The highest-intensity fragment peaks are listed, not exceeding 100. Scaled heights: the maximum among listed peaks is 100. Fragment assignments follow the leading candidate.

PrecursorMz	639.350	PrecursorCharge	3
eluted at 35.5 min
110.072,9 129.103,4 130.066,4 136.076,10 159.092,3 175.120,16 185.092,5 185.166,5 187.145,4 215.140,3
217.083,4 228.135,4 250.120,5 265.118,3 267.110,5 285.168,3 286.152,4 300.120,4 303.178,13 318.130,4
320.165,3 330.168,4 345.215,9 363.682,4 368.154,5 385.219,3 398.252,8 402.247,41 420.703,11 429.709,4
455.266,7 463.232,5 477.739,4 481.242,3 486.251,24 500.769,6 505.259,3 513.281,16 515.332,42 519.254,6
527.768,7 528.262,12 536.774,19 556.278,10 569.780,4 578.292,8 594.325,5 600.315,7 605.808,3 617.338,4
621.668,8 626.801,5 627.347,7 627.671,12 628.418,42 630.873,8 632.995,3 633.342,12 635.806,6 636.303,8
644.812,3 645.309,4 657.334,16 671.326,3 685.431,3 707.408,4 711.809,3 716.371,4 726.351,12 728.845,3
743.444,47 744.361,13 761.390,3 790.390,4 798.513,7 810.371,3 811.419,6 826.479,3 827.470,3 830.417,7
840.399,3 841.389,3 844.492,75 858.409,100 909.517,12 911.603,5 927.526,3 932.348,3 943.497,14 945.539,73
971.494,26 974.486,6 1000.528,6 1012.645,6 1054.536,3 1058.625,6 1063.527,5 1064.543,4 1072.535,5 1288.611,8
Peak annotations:
175.120  y1
303.178  y2
402.247  y3
515.332  y4
628.418  y5
743.444  y6
844.492  y7
945.539  y8
1058.625  y9
285.168  b2
398.252  b3
513.281  b4
600.315  b5
657.334  b6
744.361  b7
858.409  b8
429.709  b8++
971.494  b9
486.251  b9++
1072.535  b10
536.774  b10++
1288.611  b12
644.812  b12++
286.152  y2-NH3
385.219  y3-NH3
826.479  y7-H2O
827.470  y7-NH3
927.526  y8-H2O
320.165  b6-H2O++
726.351  b7-H2O
363.682  b7-H2O++
840.399  b8-H2O
841.389  b8-NH3
420.703  b8-H2O++
477.739  b9-NH3++
1054.536  b10-H2O
527.768  b10-H2O++
528.262  b10-NH3++
578.292  b11-H2O++
635.806  b12-H2O++
636.303  b12-NH3++
716.371  a7
830.417  a8
943.497  a9
633.342  parent-H2O+++
187.145  int(LT-CO)
215.140  int(LT)
217.083  int(TD)
228.135  int(NL)
300.120  int(TTD-H2O)
318.130  int(TTD)
330.168  int(TDL)
645.309  b12++ isotope
Match: RQIDSGSNLTTDLIVQR
Confidence: fairly confident
Modifications: none
Calculated mass: 1915.0123 Da
Source protein: Ethanolamine-phosphate cytidylyltransferase (PCYT2, Q99447)
Stretches of unproven order: R1-Q2

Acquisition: The sample is from Homo sapiens. Fragmentation technique: HCD.